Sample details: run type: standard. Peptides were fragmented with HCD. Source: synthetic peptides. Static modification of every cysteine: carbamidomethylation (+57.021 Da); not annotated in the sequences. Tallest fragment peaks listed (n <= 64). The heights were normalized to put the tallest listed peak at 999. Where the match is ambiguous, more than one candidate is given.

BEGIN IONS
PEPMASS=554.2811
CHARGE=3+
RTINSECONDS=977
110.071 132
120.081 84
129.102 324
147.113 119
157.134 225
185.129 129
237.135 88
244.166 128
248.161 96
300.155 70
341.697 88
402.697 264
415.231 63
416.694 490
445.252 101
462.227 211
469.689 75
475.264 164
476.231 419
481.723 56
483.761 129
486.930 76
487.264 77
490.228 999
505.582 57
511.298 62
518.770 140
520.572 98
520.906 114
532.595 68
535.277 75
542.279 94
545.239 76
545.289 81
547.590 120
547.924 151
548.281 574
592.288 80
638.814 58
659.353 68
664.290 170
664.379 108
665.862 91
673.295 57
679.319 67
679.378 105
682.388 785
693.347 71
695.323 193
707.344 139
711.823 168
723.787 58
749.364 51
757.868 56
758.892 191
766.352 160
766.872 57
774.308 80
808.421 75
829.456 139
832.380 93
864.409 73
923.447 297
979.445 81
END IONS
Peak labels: 147.113 is y1 +K, 248.161 is y2 +T, 682.388 is y6, 341.697 is y6(2+), 829.456 is y7 +F, 415.231 is y7(2+), 483.761 is y8(2+) +H, 665.862 is y11(2+) +ARH, 758.892 is y13(2+) +GE, 535.277 is y14(3+) +S, 695.323 is b7, 832.380 is b8 +H, 416.694 is b8(2+), 979.445 is b9 +F, 490.228 is b9(2+), 638.814 is b12(2+) +PSL, 707.344 is b13(2+) +H, 757.868 is b14(2+) +T, 129.102 is y1-H2O, 664.379 is y6-H2O, 548.281 is precursor-H2O(3+), 110.071 is imm. H, 120.081 is imm. F
Putative IDs:
- GSGEARHHFPSLHTK, 0.99
PTMs: none
Molecular formula: C72H109N25O21
Explained intensity: 52%